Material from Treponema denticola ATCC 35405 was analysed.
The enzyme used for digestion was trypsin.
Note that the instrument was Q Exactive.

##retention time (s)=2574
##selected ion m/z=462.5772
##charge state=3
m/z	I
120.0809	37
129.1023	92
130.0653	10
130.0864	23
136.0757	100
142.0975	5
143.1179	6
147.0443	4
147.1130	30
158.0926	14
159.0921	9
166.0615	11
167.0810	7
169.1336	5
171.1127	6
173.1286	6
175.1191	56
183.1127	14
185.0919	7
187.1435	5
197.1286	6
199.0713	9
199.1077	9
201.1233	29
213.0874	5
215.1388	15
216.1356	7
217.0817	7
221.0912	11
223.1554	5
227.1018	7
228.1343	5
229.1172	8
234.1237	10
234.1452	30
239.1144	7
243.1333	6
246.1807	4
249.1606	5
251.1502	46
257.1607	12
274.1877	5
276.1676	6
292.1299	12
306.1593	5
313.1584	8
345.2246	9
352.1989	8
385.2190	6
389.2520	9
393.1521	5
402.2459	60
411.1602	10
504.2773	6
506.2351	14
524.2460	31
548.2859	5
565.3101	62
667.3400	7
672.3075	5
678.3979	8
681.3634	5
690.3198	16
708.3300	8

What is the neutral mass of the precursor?
1384.710 Da, calculated as (m/z − 1.00728) × 3.

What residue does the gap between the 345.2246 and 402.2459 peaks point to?
Observed difference: 57.0213. Matching residue: glycine (G). Residue mass: 57.0215.

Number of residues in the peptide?
The peptide has 13 residues.

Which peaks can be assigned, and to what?
  175.1191 y1 +R
  274.1877 y2 +V
  345.2246 y3 +A
  402.2459 y4 +G
  565.3101 y5 +Y
  678.3979 y6 +I
  251.1502 b2 +LH
  352.1989 b3 +T
  524.2460 b5 +GD
  708.3300 b7 +PS
  158.0926 y1-NH3
  257.1607 y2-NH3
  385.2190 y4-NH3
  548.2859 y5-NH3
  506.2351 b5-H2O
  690.3198 b7-H2O
  223.1554 a2
  143.1179 internal AV-CO
  167.0810 internal PS-H2O
  171.1127 internal AV
  173.1286 internal SI-CO
  183.1127 internal SI-H2O
  185.0919 internal PS
  201.1233 internal SI
  213.0874 internal DP
  221.0912 internal YG
  228.1343 internal GAV
  239.1144 internal HT
  292.1299 internal YGA
  411.1602 internal HTGD
  136.0757 immonium Y

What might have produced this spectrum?
#1 LHTGDPSIYGAVR, 99%

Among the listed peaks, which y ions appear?
y1, y2, y3, y4, y5 and y6.

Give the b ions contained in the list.
b2, b3, b5 and b7.

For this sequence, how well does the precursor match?
The theoretical value, m/z 462.5772, yields a relative error of -0.1 ppm.

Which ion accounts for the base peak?
The peak at m/z 136.0757 is the ion immonium Y, which here means the immonium ion of tyrosine.